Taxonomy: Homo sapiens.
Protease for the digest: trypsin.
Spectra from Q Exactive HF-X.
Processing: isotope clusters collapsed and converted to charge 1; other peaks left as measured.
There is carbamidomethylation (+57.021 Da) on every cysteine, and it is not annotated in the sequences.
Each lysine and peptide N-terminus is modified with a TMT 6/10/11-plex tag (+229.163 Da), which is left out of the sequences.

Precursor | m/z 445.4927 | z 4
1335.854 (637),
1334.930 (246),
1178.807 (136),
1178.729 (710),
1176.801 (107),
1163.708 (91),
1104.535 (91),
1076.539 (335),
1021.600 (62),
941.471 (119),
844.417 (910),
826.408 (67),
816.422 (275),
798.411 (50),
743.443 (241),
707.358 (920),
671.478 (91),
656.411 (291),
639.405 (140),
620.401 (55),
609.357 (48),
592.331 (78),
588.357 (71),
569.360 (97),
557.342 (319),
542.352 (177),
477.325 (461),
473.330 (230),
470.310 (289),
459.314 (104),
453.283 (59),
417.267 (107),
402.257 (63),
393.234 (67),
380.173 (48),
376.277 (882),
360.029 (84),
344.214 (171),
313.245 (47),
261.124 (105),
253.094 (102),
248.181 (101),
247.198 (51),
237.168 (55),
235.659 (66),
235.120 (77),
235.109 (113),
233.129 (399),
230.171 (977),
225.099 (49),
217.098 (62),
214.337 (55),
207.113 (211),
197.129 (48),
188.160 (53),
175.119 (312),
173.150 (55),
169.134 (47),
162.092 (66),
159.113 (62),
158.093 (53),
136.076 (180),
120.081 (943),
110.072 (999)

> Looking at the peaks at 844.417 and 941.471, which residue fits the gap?
The gap amounts to 97.054; the matching residue is proline (P) at residue mass 97.053.

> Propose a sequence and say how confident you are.
- NTFDHPYPTTK 0.99

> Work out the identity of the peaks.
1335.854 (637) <?>,
1334.930 (246) <?>,
1178.807 (136) <?>,
1178.729 (710) <?>,
1176.801 (107) <?>,
1163.708 (91) <?>,
1104.535 (91) <b7>,
1076.539 (335) <a7>,
1021.600 (62) <?>,
941.471 (119) <b6>,
844.417 (910) <b5>,
826.408 (67) <b5-H2O>,
816.422 (275) <a5>,
798.411 (50) <?>,
743.443 (241) <?>,
707.358 (920) <b4>,
671.478 (91) <?>,
656.411 (291) <?>,
639.405 (140) <?>,
620.401 (55) <?>,
609.357 (48) <?>,
592.331 (78) <b3>,
588.357 (71) <?>,
569.360 (97) <?>,
557.342 (319) <?>,
542.352 (177) <?>,
477.325 (461) <y2>,
473.330 (230) <?>,
470.310 (289) <?>,
459.314 (104) <y2-H2O>,
453.283 (59) <?>,
417.267 (107) <a2>,
402.257 (63) <?>,
393.234 (67) <?>,
380.173 (48) <?>,
376.277 (882) <y1>,
360.029 (84) <?>,
344.214 (171) <b1>,
313.245 (47) <?>,
261.124 (105) <internal PY>,
253.094 (102) <internal DH>,
248.181 (101) <?>,
247.198 (51) <?>,
237.168 (55) <?>,
235.659 (66) <?>,
235.120 (77) <internal HP>,
235.109 (113) <?>,
233.129 (399) <internal PY-CO>,
230.171 (977) <cleaved tag>,
225.099 (49) <internal DH-CO>,
217.098 (62) <?>,
214.337 (55) <?>,
207.113 (211) <?>,
197.129 (48) <?>,
188.160 (53) <?>,
175.119 (312) <?>,
173.150 (55) <?>,
169.134 (47) <?>,
162.092 (66) <?>,
159.113 (62) <?>,
158.093 (53) <?>,
136.076 (180) <imm Y>,
120.081 (943) <imm F>,
110.072 (999) <imm H>

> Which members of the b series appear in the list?
b1, b3, b4, b5, b6 and b7.

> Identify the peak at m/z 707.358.
The peak at m/z 707.358 is b4: the first 4 residues (NTFD), charge 1+.